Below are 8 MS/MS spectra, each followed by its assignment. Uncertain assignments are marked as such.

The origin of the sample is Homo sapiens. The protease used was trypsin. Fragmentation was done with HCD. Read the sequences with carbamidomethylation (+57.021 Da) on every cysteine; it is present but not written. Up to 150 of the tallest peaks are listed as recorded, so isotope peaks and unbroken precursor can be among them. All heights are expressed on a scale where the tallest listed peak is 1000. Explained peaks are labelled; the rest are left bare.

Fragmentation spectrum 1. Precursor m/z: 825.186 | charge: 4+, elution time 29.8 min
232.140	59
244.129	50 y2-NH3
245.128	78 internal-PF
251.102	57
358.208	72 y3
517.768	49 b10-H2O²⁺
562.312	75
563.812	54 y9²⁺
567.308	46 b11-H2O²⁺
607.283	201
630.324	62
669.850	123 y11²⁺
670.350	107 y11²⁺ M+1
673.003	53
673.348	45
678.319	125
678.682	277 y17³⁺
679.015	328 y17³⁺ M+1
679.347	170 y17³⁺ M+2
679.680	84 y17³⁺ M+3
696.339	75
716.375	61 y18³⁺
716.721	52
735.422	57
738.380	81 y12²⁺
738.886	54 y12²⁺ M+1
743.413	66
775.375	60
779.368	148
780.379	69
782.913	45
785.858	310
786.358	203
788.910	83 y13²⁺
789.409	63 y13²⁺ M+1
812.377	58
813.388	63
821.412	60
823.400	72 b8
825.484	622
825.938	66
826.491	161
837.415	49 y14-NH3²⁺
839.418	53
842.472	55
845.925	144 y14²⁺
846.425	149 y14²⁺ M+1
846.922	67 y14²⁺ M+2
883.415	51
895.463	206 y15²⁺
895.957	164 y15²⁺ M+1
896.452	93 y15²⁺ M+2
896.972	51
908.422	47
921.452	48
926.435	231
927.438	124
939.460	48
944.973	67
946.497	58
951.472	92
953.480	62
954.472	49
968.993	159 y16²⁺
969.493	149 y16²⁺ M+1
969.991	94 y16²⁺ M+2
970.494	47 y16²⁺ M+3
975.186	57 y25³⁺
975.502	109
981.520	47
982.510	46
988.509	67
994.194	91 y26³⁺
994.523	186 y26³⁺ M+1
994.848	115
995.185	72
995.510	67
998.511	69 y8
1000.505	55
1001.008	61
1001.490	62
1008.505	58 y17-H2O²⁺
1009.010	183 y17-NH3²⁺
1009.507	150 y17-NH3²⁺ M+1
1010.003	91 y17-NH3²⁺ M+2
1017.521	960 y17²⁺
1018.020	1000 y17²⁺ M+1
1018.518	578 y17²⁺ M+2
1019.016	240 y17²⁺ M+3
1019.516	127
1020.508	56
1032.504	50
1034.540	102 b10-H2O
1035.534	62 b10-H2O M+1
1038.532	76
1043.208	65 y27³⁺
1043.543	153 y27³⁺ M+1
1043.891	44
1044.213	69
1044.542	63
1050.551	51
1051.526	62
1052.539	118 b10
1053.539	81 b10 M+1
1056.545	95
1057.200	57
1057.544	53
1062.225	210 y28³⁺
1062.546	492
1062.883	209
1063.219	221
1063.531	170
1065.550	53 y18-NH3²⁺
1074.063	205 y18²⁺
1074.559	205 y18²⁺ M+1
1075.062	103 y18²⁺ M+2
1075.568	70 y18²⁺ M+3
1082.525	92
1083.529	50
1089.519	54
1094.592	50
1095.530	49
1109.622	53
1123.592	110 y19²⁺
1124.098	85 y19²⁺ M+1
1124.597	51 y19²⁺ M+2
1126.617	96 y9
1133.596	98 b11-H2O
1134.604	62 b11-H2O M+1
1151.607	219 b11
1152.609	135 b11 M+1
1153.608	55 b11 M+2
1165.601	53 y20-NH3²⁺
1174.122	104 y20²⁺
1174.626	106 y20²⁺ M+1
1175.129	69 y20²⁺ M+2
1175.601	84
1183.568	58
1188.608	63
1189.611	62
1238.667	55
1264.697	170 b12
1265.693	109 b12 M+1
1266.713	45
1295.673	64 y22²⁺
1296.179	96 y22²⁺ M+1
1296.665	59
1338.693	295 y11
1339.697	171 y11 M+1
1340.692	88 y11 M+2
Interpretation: IGFGSFVDKTVLPFVNTHPDKLRNPCPNK
Estimated confidence: confident
Alternative assignments: none in contention
Theoretical neutral mass: 3296.7128 Da; Cleavages seen: 19 of 28; Observed mass: 3296.715 Da

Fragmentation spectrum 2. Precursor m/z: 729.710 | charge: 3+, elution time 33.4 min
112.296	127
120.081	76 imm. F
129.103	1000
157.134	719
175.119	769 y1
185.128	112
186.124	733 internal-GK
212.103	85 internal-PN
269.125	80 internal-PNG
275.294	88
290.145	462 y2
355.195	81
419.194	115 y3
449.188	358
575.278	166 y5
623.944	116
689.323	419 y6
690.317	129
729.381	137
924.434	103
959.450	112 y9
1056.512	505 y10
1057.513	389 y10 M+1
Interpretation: [Acetyl]-ALGKDDFTKIPNGVNGVEDR
Estimated confidence: fairly confident
Alternative assignments: none in contention
Theoretical neutral mass: 2186.0968 Da; Cleavages seen: 7 of 19; Observed mass: 2186.108 Da

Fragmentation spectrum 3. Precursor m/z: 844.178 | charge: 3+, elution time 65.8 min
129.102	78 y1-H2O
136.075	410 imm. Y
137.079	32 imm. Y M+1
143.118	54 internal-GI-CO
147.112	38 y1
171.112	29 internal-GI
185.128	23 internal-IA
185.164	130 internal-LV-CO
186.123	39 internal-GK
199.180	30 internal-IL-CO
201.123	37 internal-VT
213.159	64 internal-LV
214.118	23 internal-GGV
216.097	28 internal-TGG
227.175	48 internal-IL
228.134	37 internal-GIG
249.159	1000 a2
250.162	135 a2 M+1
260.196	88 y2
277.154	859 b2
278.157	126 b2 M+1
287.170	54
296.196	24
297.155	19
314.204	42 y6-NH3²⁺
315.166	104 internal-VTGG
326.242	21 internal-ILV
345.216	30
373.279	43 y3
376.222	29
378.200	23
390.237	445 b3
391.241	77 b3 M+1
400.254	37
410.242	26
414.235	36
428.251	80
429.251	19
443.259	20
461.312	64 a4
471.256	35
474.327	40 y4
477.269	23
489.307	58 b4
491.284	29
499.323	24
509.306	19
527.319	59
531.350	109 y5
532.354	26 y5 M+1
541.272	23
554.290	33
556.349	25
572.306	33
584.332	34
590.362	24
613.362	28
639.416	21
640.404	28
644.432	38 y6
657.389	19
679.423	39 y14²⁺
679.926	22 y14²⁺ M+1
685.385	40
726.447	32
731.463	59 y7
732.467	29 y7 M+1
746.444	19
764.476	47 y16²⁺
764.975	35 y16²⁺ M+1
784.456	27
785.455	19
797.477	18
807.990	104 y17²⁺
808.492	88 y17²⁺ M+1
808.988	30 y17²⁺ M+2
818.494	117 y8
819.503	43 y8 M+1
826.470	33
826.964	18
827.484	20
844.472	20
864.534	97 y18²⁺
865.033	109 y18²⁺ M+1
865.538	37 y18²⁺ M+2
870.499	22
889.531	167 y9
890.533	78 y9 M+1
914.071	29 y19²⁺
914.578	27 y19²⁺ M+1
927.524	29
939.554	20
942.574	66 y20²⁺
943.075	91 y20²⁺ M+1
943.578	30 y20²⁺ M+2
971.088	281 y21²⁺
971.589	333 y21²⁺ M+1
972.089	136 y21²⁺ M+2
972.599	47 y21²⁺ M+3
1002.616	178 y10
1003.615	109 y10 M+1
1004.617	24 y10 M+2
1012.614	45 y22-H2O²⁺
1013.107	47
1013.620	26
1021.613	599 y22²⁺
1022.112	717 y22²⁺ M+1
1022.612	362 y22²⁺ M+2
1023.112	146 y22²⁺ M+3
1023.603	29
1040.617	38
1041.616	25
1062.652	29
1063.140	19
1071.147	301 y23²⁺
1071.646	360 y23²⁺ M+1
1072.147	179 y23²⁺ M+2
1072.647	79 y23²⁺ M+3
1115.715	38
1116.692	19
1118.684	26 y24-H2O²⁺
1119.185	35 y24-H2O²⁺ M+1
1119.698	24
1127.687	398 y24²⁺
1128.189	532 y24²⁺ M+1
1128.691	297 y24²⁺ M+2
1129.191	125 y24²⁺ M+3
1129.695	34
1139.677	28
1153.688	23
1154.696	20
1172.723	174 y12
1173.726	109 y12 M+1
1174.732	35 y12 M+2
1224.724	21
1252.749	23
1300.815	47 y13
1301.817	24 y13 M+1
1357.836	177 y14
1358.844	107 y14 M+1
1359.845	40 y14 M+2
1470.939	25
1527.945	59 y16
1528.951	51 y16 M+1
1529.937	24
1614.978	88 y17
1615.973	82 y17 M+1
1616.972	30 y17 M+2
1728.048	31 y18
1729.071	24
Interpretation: YILVTGGVISGIGKGIIASSIGTILK
Estimated confidence: confident
Alternative assignments: none in contention
Theoretical neutral mass: 2529.5146 Da; Cleavages seen: 22 of 25; Observed mass: 2529.512 Da

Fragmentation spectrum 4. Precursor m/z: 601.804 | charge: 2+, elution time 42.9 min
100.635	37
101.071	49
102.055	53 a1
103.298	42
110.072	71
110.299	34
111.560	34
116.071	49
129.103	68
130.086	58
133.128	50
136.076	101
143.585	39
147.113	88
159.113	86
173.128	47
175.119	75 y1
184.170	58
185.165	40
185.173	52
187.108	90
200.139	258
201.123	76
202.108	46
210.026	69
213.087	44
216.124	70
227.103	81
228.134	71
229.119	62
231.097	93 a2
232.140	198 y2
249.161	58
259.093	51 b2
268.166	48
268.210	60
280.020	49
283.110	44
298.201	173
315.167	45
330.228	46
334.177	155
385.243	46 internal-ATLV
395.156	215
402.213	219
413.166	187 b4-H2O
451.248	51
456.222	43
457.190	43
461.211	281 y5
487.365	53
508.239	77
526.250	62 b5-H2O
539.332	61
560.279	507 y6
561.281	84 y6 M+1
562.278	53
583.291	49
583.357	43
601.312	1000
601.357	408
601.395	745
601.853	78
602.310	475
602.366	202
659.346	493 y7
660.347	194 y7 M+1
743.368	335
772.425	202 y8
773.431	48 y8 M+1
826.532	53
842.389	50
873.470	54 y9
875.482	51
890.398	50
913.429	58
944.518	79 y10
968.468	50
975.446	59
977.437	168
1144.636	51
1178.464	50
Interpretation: Q[Deamidated]EATLVVGGDGR
Estimated confidence: confident
Alternative assignments: none in contention
Theoretical neutral mass: 1201.5939 Da; Cleavages seen: 8 of 11; Observed mass: 1201.593 Da

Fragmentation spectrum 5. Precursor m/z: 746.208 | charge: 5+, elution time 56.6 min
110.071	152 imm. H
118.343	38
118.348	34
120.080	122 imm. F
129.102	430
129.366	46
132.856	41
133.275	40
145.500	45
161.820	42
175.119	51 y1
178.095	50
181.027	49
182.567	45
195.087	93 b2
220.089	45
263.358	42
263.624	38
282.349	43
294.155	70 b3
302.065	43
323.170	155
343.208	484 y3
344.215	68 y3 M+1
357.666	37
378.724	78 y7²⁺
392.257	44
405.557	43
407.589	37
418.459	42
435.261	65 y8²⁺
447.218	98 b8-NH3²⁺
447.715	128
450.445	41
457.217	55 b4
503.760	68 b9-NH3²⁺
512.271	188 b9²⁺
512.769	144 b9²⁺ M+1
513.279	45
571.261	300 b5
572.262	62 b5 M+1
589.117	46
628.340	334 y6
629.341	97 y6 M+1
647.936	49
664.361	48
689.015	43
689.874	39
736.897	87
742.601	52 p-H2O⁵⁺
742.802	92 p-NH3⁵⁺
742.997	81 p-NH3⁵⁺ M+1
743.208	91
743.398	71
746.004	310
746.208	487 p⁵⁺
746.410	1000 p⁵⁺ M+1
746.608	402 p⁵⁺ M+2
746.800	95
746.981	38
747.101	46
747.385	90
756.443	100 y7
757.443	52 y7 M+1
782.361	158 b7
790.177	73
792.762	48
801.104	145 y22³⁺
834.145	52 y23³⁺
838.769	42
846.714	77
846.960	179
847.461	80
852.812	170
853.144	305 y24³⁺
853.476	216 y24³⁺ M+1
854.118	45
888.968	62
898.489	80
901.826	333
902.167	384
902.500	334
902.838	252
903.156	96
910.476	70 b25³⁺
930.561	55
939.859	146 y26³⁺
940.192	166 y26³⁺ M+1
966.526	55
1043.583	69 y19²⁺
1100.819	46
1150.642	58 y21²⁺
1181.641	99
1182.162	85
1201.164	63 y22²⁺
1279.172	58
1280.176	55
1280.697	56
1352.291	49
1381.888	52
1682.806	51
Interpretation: HGVYNPNKIFGVTTLDIVRAN[Deamidated]TFVAELKGLDPAR
Estimated confidence: leaning
Alternative assignments: HGVYNPNKIFGVTTLDIVRANTFVAELKGLDPAR picked at isotope +1 [doubtful]
Observed mass: 3726.004 Da

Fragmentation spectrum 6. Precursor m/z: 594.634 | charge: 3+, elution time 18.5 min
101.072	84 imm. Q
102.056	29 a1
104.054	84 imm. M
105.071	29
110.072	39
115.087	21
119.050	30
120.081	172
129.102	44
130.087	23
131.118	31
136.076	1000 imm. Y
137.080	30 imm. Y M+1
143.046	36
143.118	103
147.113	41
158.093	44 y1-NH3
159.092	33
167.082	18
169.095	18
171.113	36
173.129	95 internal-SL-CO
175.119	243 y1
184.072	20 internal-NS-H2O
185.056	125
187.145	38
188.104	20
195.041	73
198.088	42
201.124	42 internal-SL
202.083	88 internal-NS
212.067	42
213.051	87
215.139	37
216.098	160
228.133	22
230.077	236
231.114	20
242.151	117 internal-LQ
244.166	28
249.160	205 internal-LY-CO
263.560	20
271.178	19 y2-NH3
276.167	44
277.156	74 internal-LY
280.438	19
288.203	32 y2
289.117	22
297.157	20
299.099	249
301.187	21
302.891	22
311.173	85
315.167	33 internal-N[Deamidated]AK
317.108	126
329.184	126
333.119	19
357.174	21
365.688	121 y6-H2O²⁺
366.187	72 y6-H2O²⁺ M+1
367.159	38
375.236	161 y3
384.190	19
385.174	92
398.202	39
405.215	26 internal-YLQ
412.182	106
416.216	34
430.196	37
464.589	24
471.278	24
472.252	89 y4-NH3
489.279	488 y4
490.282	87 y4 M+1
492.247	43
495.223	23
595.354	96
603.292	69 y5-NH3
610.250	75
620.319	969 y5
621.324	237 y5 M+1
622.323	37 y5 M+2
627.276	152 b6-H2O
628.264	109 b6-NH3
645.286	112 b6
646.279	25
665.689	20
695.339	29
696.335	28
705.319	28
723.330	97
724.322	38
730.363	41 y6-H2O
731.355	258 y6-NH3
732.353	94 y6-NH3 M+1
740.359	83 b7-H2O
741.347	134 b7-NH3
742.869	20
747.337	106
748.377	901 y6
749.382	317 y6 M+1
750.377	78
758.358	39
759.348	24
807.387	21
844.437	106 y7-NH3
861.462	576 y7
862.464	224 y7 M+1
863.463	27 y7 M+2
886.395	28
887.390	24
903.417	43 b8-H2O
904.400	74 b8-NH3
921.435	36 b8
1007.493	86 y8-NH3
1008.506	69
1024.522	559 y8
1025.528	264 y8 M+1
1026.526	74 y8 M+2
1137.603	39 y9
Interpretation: EN[Deamidated]AKNSLYLQMNSLR
Estimated confidence: leaning
Alternative assignments: ENAKN[Deamidated]SLYLQMNSLR [doubtful]
Observed mass: 1780.880 Da

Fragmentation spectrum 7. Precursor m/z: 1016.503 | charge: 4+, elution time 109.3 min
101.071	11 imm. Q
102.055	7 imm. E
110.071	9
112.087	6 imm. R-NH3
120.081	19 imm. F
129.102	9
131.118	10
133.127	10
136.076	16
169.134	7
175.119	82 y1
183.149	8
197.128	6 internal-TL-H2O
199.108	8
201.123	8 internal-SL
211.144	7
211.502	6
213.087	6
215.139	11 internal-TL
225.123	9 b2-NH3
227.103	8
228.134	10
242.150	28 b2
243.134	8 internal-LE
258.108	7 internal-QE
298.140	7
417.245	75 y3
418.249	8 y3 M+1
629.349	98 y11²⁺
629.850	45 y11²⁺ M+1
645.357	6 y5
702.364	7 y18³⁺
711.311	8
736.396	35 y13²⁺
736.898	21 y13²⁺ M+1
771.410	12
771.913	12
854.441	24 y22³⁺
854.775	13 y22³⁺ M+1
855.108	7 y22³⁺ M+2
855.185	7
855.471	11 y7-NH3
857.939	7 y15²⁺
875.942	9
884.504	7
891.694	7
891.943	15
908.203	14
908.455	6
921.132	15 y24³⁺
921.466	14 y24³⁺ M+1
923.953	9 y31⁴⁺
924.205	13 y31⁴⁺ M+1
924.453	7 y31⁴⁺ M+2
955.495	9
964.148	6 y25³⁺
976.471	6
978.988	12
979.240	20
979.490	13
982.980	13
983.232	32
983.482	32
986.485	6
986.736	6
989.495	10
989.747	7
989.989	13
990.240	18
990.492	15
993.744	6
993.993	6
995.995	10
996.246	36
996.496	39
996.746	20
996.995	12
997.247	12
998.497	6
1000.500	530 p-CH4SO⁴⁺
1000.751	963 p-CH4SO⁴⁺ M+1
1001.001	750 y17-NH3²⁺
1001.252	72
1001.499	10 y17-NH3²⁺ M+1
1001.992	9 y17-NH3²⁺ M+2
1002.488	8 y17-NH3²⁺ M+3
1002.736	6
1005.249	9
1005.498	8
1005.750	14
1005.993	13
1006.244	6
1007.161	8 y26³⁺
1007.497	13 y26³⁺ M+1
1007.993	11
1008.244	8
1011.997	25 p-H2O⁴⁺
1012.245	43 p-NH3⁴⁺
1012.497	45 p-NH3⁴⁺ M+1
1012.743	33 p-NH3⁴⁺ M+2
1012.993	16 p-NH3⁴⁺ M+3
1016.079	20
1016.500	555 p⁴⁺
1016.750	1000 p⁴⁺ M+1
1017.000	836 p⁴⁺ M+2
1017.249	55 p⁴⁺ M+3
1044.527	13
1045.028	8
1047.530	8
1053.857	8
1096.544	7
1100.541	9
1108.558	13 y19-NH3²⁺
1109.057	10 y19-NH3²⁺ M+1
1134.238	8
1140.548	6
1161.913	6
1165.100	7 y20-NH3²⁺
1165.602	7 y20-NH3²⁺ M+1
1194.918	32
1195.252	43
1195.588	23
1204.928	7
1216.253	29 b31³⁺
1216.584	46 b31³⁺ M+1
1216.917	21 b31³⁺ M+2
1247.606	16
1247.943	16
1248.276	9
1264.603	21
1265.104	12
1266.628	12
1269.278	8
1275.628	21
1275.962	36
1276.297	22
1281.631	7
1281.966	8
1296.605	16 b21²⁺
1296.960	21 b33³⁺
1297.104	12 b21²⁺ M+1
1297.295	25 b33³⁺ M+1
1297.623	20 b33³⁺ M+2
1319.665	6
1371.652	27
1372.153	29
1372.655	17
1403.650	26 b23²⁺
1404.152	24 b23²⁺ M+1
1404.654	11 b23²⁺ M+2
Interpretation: LQEEM[Oxidation]LQREEAENTLQSFRQDVDNASLARLDLER
Estimated confidence: tentative
Alternative assignments: none in contention
Observed mass: 4061.983 Da

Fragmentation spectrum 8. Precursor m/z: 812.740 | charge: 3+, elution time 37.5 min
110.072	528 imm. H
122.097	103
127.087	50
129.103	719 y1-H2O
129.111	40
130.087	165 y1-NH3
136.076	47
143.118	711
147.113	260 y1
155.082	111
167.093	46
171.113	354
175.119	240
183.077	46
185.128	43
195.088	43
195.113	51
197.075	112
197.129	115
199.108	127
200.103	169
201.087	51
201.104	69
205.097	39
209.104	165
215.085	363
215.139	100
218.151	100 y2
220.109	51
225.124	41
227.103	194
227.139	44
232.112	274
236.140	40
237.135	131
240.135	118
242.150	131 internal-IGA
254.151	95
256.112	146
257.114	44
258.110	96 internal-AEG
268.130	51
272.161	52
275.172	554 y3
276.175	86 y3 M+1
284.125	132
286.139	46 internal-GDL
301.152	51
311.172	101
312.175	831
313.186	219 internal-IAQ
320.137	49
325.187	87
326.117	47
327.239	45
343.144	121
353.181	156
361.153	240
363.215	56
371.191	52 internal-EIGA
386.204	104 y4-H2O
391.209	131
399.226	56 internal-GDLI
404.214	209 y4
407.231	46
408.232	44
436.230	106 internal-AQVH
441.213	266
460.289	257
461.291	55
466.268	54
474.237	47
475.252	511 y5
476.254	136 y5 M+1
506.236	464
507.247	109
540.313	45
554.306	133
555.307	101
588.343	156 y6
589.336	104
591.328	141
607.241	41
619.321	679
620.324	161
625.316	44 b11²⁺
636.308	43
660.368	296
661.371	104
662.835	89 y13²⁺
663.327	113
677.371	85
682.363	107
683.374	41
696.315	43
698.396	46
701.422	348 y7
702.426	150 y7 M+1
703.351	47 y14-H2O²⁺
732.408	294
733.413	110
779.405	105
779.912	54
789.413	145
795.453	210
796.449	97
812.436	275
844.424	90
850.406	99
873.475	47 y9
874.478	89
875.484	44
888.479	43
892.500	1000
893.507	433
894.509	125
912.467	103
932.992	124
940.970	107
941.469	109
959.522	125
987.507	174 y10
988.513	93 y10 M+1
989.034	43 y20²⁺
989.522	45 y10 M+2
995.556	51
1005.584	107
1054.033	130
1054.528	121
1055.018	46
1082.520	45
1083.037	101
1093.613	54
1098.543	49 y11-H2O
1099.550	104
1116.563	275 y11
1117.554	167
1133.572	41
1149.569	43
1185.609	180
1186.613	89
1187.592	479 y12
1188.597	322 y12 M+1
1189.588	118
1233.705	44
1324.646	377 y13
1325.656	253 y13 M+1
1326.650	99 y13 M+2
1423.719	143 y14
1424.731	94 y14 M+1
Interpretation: [Acetyl]-CKEIGAIAQVHAENGDLIAEGAK
Estimated confidence: leaning
Alternative assignments: CK[Acetyl]EIGAIAQVHAENGDLIAEGAK [doubtful]
Observed mass: 2435.198 Da